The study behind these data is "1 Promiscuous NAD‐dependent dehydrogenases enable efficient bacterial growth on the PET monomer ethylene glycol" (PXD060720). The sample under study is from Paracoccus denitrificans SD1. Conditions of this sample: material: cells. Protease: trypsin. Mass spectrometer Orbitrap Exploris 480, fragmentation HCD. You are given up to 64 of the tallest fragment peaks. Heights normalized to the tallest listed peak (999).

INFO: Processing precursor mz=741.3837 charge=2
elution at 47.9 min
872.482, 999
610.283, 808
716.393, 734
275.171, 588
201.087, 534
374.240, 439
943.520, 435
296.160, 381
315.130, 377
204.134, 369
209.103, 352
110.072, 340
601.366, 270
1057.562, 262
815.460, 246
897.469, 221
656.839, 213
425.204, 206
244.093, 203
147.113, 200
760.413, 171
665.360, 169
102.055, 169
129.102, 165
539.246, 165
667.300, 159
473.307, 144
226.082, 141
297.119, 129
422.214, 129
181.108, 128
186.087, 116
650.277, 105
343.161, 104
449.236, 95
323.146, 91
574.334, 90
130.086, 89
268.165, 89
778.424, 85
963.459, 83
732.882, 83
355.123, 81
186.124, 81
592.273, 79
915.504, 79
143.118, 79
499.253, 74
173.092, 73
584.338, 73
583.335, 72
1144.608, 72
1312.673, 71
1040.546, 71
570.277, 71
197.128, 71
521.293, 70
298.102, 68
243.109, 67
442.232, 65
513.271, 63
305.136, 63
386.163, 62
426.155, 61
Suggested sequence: [Gln->pyro-Glu]-QIAENAGVDGAVVAGK
Confidence: 0.99
Monoisotopic mass: 1480.7522 Da | Explained intensity: 73% | Bonds covered: 12 of 15 | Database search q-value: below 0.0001 | From protein: Chaperonin GroEL (groEL1, A1B877) | Location: 453-468 | Protein's organism: Paracoccus denitrificans | Neutral mass: 1480.753 Da
What each peak is: 147.11 (y1), 204.13 (y2), 275.17 (y3), 374.24 (y4), 473.31 (y5), 601.37 (y7), 716.39 (y8), 815.46 (y9), 872.48 (y10), 943.52 (y11), 1057.56 (y12), 296.16 (b3), 425.20 (b4), 539.25 (b5), 610.28 (b6), 667.30 (b7), 129.10 (y1-H2O), 130.09 (y1-NH3), 186.12 (y2-H2O), 584.34 (y7-NH3), 592.27 (b6-H2O), 650.28 (b7-NH3), 197.13 (a2), 268.17 (a3), 173.09 (int. AE-CO), 186.09 (int. NA), 201.09 (int. AE), 226.08 (int. EN-H2O), 243.11 (int. NAG), 244.09 (int. EN), 297.12 (int. AEN-H2O), 315.13 (int. AEN), 343.16 (int. AGVD), 102.06 (immonium E)